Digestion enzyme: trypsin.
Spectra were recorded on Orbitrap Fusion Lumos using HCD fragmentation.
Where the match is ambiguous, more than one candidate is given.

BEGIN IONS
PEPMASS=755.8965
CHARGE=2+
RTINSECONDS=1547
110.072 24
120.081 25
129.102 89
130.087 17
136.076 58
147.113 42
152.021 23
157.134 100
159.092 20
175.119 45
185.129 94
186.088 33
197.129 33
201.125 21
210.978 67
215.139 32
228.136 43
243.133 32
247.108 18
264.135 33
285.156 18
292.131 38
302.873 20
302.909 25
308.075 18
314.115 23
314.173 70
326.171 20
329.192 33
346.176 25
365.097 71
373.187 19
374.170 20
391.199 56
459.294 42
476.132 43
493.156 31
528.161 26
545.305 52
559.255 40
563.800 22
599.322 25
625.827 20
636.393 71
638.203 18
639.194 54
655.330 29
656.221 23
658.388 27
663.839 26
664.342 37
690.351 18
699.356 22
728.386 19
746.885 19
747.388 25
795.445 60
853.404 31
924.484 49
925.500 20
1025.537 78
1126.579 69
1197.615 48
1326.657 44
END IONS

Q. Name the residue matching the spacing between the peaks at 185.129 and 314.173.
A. They sit 129.044 apart, and that matches glutamate (E) (residue mass 129.043).

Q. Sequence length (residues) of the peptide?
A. 13 residues.

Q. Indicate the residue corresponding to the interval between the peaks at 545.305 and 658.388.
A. With a residue mass of 113.084, leucine or isoleucine (L/I) matches the gap of 113.083.

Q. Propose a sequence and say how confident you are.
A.
1. ALEATTEHIRQEL, firm

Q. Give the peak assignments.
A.
545.305,y4
658.388,y5
795.445,y6
924.484,y7
1025.537,y8
1126.579,y9
563.800,y9++
1197.615,y10
599.322,y10++
1326.657,y11
663.839,y11++
185.129,b2
314.173,b3
853.404,b8
625.827,b11++
690.351,b12++
243.133,y2-H2O
655.330,y11-NH3++
157.134,a2
746.885,precursor-H2O++
747.388,precursor-NH3++
110.072,immonium H
664.342,y11++ isotope

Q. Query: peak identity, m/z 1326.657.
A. m/z 1326.657 is labelled y11, which refers to the last 11 residues (EATTEHIRQEL), charge 1+.